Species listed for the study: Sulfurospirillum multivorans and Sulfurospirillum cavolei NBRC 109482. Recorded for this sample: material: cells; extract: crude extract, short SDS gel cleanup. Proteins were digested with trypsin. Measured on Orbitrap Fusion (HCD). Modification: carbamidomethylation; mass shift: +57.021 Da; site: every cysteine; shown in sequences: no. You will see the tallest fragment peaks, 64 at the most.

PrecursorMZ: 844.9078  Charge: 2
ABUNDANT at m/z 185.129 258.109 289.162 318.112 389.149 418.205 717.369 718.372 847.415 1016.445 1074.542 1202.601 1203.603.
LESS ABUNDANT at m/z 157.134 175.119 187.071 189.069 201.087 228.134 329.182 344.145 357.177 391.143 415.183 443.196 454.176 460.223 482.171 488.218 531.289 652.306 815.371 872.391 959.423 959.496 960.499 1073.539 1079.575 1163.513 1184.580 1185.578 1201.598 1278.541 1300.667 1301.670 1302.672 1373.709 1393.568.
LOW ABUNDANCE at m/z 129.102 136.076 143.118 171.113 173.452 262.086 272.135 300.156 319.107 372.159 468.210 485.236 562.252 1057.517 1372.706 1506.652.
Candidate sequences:
1. MGEAVQNLEWIENR (99%)
PTMs: none
Calculated mass: 1687.7988 Da
Bond coverage: 11 of 13
From protein: 2-oxoglutarate oxidoreductase, beta subunit (oorB, A0AA86DZE6)
Protein positions: 212-225
Organism: Sulfurospirillum multivorans
Precursor neutral mass: 1687.801 Da
Labelled peaks: y1 = 175.119, y2 = 289.162, y3 = 418.205, y4 = 531.289, y5 = 717.369, y7 = 959.496, y8 = 1073.539, y9 = 1201.598, y10 = 1300.667, b2 = 189.069, b3 = 318.112, b4 = 389.149, b5 = 488.218, y2-NH3 = 272.135, y9-NH3 = 1184.580, a5 = 460.223, internal-GEA = 258.109, internal-EAV = 300.156, internal-NLE = 357.177, internal-QNLE = 485.236